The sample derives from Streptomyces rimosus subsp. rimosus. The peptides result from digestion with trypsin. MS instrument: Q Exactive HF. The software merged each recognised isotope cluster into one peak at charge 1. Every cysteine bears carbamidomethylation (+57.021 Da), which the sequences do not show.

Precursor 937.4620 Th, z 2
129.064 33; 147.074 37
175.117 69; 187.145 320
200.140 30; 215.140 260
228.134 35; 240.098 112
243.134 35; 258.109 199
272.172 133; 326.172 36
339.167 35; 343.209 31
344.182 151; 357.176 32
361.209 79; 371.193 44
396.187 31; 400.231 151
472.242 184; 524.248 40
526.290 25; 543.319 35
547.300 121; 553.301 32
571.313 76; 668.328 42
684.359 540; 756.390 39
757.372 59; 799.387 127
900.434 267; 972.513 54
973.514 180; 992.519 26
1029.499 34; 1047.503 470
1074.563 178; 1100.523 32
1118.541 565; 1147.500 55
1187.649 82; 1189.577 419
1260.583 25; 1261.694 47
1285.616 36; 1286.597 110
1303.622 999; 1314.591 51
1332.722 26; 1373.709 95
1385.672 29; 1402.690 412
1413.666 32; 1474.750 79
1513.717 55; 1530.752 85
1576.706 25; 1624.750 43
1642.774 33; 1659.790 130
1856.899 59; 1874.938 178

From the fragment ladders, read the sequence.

The uncharged mass of the precursor at m/z 937.4620 (2+) is 1872.909 Da.

y series, read from the C-terminus, beginning at water plus a proton (19.018):
y1 175.117: +156.099 = R
y2 272.172: +97.055 = P
y3 343.209: +71.037 = A
y4 400.231: +57.022 = G
y5 547.300: +147.069 = F
y6 684.359: +137.059 = H
y7 799.387: +115.028 = D
y8 900.434: +101.047 = T
y9 1047.503: +147.069 = F
y10 1118.541: +71.038 = A
y11 1189.577: +71.036 = A
y12 1303.622: +114.045 = N
y13 1402.690: +99.068 = V
y14 1530.752: +128.062 = Q
y15 1659.790: +129.038 = E
How far from the last y ion to MH+? 214.13 = a gap (could be L/I + T, in either order)

b series from the N-terminal end, starting value H+ (1.007):
b2 215.140: +214.133 = a gap (could be L/I + T, in either order)
b3 344.182: +129.042 = E
b4 472.242: +128.060 = Q
b5 571.313: +99.071 = V
b7 756.390: +185.077 = a gap (could be A + N, or G + Q, in either order)

From these steps alone: [gap 214.133]EQVNAAFTDHFGAPR.

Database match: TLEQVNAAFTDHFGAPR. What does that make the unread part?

214.133: TL, 214.132 by calculation
The whole peptide comes to 1872.912 Da, against 1872.909 measured.

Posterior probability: 0.99
Fragment annotation: 1303.622 [y12] | 1118.541 [y10] | 684.359 [y6] | 1047.503 [y9] | 1189.577 [y11] | 1402.690 [y13] | 187.145 [a2] | 900.434 [y8] | 215.140 [b2] | 258.109 [int EQ] | 472.242 [b4] | 344.182 [b3] | 400.231 [y4] | 272.172 [y2] | 1659.790 [y15] | 799.387 [y7] | 547.300 [y5] | 240.098 [int EQ-H2O] | 1286.597 [y12-NH3] | 1530.752 [y14] | 571.313 [b5] | 175.117 [y1] | 1513.717 [b14-H2O] | 371.193 [int LEQ] | 668.328 [b6-NH3] | 756.390 [b7] | 326.172 [b3-H2O] | 1285.616 [y12-H2O] | 228.134 [int QV] | 243.134 [int LE] | 339.167 [int EQV-H2O] | 543.319 [a5] | 1029.499 [y9-H2O] | 1642.774 [y15-NH3] | 357.176 [int EQV] | 1100.523 [y10-H2O] | 553.301 [b5-H2O] | 343.209 [y3] | 200.140 [int QV-CO] | 1385.672 [y13-NH3]